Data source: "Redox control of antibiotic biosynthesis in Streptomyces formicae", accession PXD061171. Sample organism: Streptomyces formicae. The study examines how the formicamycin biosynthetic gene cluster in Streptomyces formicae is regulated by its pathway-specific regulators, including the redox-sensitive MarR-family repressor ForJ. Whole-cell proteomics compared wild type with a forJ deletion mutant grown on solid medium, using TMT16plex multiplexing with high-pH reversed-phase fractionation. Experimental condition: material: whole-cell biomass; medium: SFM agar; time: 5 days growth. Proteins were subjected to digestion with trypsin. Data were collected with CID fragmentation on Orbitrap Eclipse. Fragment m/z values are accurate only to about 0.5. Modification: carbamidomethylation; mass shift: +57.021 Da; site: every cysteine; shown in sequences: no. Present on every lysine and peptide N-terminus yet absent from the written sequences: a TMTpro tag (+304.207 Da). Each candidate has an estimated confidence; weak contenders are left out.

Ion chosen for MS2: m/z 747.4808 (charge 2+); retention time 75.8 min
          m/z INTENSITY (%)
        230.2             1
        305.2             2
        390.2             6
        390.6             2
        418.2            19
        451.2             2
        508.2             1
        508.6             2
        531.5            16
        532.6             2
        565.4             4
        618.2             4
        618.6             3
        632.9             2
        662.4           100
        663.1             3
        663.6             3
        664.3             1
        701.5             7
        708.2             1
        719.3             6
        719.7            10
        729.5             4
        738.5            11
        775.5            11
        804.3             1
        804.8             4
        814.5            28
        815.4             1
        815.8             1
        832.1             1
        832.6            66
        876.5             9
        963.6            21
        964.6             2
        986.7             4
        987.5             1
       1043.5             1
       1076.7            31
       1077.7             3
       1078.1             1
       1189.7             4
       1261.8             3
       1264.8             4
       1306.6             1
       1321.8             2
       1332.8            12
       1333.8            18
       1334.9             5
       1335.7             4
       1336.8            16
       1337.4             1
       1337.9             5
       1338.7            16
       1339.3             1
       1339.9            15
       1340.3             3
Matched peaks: {"451.2": "y1", "508.6": "y2", "565.4": "y3", "662.4": "y4", "775.5": "y5", "876.5": "y6", "963.6": "y7", "1076.7": "y8", "418.2": "b1", "531.5": "b2", "618.2": "b3", "719.7": "b4", "832.6": "b5", "986.7": "b7", "701.5": "b4-H2O", "814.5": "b5-H2O", "390.2": "a1", "738.5": "p-H2O(2+)", "532.6": "b2 iso1", "815.4": "b5-H2O iso1", "964.6": "y7 iso1", "1077.7": "y8 iso1"}
Ranked matches:
#1 ILSTLPGGK 99%
PTMs: only the fixed ones
Molecular formula: C56[13C]14H122N12[15N]4O18
Bond coverage: 8 of 8
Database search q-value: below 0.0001
Species: Streptomyces formicae
Measured neutral mass: 1492.947 Da
Residues whose order the peaks leave open: none